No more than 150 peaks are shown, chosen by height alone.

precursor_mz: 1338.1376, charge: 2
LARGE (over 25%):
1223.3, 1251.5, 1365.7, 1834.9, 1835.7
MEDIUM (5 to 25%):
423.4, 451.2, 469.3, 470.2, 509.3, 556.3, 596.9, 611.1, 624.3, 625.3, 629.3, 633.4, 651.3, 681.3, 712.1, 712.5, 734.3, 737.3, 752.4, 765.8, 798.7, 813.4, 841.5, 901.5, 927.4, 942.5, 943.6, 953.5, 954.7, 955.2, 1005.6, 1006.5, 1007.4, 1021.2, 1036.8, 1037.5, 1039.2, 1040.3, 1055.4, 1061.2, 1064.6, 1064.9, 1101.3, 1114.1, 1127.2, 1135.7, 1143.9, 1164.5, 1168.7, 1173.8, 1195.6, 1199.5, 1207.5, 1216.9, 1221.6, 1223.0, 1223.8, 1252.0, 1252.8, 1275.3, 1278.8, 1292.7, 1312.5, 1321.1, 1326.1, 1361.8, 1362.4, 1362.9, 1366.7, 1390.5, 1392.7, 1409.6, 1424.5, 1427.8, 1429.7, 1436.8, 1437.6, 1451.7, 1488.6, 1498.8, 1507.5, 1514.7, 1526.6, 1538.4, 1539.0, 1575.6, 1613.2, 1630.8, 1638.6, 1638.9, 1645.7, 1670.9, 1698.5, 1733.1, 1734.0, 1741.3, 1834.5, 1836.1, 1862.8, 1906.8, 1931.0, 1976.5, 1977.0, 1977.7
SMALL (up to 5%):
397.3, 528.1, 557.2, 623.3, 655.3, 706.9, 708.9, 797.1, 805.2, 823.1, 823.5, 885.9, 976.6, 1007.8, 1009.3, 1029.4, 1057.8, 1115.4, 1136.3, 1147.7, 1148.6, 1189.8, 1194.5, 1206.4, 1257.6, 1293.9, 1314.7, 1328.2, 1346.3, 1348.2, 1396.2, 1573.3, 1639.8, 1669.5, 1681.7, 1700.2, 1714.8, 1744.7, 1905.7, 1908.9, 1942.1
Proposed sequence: ETPGAAGDAAPVMAANPVIETGVYMSR [99%]
Modifications: none
Molecular formula: C114H183N31O39S2
Calculated mass: 2674.2731 Da
Intensity explained: 32%
Backbone bonds with an ion: 12 of 26
From protein: PH domain-containing protein (AB1Y20_014617, A0AB34ICK0)
Organism: Prymnesium parvum
Residues whose order the peaks leave open: E1-T2, P3-D8, P11-V12, P17-V18, E20-T21, G22-V23, Y24-R27
What each peak is: 509.3 (b6-H2O), 556.3 (y4), 557.2 (y4 M+1), 681.3 (b8-H2O), 712.5 (y6), 752.4 (b9-H2O), 823.5 (b10-H2O), 841.5 (b10), 942.5 (y8), 943.6 (y8 M+1), 1055.4 (y9), 1168.7 (b13), 1221.6 (b14-H2O), 1223.3 (y25 2+), 1251.5 (y11), 1365.7 (y12), 1366.7 (y12 M+1), 1436.8 (y13), 1437.6 (y13 M+1), 1638.9 (y15), 1639.8 (y15 M+1), 1834.9 (y17), 1835.7 (y17 M+1), 1977.0 (y19)

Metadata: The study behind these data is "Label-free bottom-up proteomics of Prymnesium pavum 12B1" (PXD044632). Biological source: Prymnesium parvum. Conditions of this sample: strain: 12B1; material: lyophilized cell pellet; extract: tryptic peptides (urea/SDS lysate). The proteins were cleaved with trypsin. Instrument and fragmentation method: Orbitrap Fusion, CID. MS2 resolution: low (0.5 m/z tolerance).